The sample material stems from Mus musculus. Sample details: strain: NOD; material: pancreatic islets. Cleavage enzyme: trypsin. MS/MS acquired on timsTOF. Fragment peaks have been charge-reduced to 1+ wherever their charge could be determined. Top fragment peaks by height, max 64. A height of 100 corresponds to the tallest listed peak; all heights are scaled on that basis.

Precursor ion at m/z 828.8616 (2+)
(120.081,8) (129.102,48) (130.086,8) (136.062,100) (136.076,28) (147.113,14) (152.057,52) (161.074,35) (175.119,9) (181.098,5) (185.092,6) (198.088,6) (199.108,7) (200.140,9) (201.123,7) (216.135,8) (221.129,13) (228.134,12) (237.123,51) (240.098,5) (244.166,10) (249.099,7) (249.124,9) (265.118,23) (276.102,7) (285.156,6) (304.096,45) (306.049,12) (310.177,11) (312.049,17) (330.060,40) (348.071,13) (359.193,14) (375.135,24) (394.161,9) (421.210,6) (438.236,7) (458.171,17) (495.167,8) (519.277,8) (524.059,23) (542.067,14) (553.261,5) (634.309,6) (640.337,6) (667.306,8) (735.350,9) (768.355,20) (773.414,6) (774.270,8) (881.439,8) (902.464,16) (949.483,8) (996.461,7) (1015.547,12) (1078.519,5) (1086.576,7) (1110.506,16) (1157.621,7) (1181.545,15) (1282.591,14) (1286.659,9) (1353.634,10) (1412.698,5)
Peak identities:
m/z 147.113: y1
m/z 310.177: y2
m/z 438.236: y3
m/z 553.261: y4
m/z 667.306: y5
m/z 768.355: y6
m/z 881.439: y7
m/z 996.461: y8
m/z 1110.506: y9
m/z 1181.545: y10
m/z 1282.591: y11
m/z 1353.634: y12
m/z 304.096: b2
m/z 375.135: b3
m/z 129.102: y1-H2O
m/z 130.086: y1-NH3
m/z 421.210: y3-NH3
m/z 458.171: b4-H2O
m/z 161.074: a1
m/z 276.102: a2
m/z 136.076: imm. Y
Best match: [Carbamidomethyl]-MDATANDITNDQYK
P(correct): 55%
Not ruled out: M[Carbamidomethyl]DATANDITNDQYK 15%; anything else 30%
The doubt is over which residue is modified.